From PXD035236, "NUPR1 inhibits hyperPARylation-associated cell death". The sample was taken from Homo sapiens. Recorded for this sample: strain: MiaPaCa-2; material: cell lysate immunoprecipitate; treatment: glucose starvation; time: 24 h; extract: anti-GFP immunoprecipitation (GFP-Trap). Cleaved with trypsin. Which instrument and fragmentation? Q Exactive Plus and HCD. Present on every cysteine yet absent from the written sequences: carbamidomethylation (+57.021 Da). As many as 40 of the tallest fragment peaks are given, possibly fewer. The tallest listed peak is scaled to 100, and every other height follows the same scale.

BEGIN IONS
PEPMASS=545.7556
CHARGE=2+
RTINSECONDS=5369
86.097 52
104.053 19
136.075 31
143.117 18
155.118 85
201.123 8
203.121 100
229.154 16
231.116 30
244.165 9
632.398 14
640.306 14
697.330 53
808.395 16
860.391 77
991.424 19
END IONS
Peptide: VMYGFCSVK
Confidence: very high
Also possible: none close
Modifications: only the fixed ones
Chemical formula: C49H75N11O13S2
Residues whose order the peaks leave open: F5-K9
Fragment matches:
  104.053 M immonium
  136.075 Y immonium
  203.121 a2
  229.154 y2-NH3
  231.116 b2
  640.306 y5
  697.330 y6
  860.391 y7
  991.424 y8